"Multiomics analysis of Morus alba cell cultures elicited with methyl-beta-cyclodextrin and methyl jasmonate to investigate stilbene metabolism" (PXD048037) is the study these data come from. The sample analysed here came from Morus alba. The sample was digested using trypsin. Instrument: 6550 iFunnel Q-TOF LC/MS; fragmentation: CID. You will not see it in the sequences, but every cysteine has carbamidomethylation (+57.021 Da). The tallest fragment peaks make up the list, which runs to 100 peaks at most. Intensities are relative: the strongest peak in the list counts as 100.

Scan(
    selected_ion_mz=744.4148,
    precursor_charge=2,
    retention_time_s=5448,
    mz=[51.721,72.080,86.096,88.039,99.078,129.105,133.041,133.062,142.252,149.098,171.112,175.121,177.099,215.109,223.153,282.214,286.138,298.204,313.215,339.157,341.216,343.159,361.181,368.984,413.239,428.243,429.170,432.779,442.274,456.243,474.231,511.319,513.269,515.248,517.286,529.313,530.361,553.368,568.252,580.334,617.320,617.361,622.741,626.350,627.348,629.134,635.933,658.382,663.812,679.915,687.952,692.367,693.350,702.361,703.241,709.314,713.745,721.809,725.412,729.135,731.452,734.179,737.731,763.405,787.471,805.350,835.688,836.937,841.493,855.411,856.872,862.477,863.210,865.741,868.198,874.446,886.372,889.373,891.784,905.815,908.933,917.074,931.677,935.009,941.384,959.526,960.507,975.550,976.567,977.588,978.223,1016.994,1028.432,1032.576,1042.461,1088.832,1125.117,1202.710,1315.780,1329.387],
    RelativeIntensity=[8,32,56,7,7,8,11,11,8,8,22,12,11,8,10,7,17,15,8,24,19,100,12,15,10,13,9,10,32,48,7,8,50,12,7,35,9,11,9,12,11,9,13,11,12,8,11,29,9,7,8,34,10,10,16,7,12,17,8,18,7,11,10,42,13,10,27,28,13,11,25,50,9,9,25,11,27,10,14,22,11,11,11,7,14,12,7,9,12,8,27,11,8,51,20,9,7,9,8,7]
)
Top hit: (carb)-ELGIGIVAYSPLGR (highly likely, 90%)
Formula: C67H110N18O20 | Calculated monoisotopic mass: 1486.8144 Da | Mass error: +0.4 ppm | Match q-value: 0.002 | Stretches of unproven order: P11-G13
Ion assignments: 343.159 -> b3, 86.096 -> imm(L/I), 1032.576 -> y10, 513.269 -> b5, 862.477 -> y8, 456.243 -> b4, 763.405 -> y7, 529.313 -> y5, 692.367 -> y6, 72.080 -> imm(V), 442.274 -> y4, 658.382 -> y13^2, 341.216 -> LGIG internal, 286.138 -> b2, 959.526 -> b9, 175.121 -> y1, 626.350 -> b6, 975.550 -> y9, 1202.710 -> y12, 725.412 -> b7, 1315.780 -> y13